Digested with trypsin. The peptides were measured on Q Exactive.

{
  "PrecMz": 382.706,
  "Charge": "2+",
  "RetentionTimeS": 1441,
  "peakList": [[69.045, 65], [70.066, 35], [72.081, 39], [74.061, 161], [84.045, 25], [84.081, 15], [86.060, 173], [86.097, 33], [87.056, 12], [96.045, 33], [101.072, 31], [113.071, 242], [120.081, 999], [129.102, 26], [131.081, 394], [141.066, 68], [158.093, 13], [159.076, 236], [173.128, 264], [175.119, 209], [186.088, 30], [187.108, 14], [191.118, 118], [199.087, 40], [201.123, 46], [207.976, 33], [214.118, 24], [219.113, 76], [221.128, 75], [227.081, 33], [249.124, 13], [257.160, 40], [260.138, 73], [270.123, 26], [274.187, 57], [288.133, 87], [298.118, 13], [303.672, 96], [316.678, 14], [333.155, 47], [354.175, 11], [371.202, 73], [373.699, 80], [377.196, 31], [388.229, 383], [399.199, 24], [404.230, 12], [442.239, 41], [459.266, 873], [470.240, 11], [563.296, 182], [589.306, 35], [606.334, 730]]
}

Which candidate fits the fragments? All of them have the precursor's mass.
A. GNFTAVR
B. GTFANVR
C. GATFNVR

GTFANVR, candidate B. Counting the matched b and y ions gives 2 for A, 7 for B and 3 for C.

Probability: 99%
Peaks accounted for: immonium V (72.081) | immonium T (74.061) | immonium N (87.056) | immonium F (120.081) | a(2)+ (131.081) | b(2)-H2O+ (141.066) | y(1)-NH3+ (158.093) | b(2)+ (159.076) | y(1)+ (175.119) | internal AN (186.088) | internal FA-CO (191.118) | internal NV (214.118) | internal FA (219.113) | internal TF-CO (221.128) | internal TF (249.124) | y(2)-NH3+ (257.160) | y(2)+ (274.187) | b(3)-H2O+ (288.133) | y(5)++ (303.672) | internal FAN (333.155) | y(3)-NH3+ (371.202) | prec-H2O++ (373.699) | y(3)+ (388.229) | y(4)-NH3+ (442.239) | y(4)+ (459.266) | y(5)-NH3+ (589.306) | y(5)+ (606.334)